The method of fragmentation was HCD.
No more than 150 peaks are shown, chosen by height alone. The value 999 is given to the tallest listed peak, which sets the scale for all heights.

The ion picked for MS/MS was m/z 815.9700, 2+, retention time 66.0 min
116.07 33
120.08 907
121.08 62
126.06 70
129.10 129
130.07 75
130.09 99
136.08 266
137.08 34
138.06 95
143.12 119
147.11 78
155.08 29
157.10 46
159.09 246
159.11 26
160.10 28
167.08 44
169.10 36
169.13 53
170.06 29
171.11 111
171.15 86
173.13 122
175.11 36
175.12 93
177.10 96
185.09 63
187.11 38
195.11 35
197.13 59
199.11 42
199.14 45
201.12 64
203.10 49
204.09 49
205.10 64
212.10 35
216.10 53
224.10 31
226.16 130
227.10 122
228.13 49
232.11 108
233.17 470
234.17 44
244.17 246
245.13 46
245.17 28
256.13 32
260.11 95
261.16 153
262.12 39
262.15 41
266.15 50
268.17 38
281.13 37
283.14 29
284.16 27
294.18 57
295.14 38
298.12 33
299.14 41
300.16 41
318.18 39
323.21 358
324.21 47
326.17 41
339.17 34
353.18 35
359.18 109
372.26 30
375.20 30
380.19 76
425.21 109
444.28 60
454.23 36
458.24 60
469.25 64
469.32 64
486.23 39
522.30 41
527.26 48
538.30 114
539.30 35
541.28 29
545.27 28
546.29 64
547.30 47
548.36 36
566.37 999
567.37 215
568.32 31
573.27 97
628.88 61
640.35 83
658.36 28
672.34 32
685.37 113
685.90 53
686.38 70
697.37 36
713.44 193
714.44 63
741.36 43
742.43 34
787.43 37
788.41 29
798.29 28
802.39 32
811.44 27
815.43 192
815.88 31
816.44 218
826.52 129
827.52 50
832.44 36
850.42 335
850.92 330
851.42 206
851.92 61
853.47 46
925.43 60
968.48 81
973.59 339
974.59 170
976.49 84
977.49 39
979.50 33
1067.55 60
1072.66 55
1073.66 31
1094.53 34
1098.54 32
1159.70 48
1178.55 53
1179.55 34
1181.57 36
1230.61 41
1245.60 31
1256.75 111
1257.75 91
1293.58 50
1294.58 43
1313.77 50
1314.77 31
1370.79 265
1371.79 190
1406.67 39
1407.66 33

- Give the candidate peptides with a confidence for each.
  FLGGPSVFLFPPKPK - confident, 99%

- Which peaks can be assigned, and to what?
  y1 = 147.11, y2 = 244.17, y3 = 372.26, y4 = 469.32, y5 = 566.37, y6 = 713.44, y7 = 826.52, y8 = 973.59, y9 = 1072.66, y10 = 1159.70, y11 = 1256.75, y11(2+) = 628.88, y12 = 1313.77, y13 = 1370.79, y13(2+) = 685.90, y14(2+) = 742.43, b2 = 261.16, b3 = 318.18, b4 = 375.20, b7 = 658.36, y1-H2O = 129.10, y1-NH3 = 130.09, y2-H2O = 226.16, b6-H2O = 541.28, b7-H2O = 640.35, a2 = 233.17, internal LG-CO = 143.12, internal GP = 155.08, internal PS-CO = 157.10, internal SV-CO = 159.11, internal PS-H2O = 167.08, internal SV-H2O = 169.10, internal LG = 171.11, internal PS = 185.09, internal SV = 187.11, internal PP = 195.11, internal GGP = 212.10, internal LGG = 228.13, internal FP = 245.13, internal PSV-H2O = 266.15, internal PSV = 284.16, internal GGPS = 299.14, internal PPK = 323.21, imm. F = 120.08, imm. F 13C = 121.08, a2 13C = 234.17, y2 13C = 245.17, internal PPK 13C = 324.21, y5 13C = 567.37, y6 13C = 714.44, y7 13C = 827.52, y8 13C = 974.59, y9 13C = 1073.66, y11 13C = 1257.75, y12 13C = 1314.77, y13 13C = 1371.79

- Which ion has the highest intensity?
  Ion: y5. m/z: 566.37. Corresponds to the last 5 residues (PPKPK), charge 1+.

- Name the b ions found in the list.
  b2, b3, b4 and b7.

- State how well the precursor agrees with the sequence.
  The calculated m/z is 815.9714, so the error is -1.7 ppm.

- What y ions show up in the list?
  y1, y2, y3, y4, y5, y6, y7, y8, y9, y10, y11, y12, y13 and y14.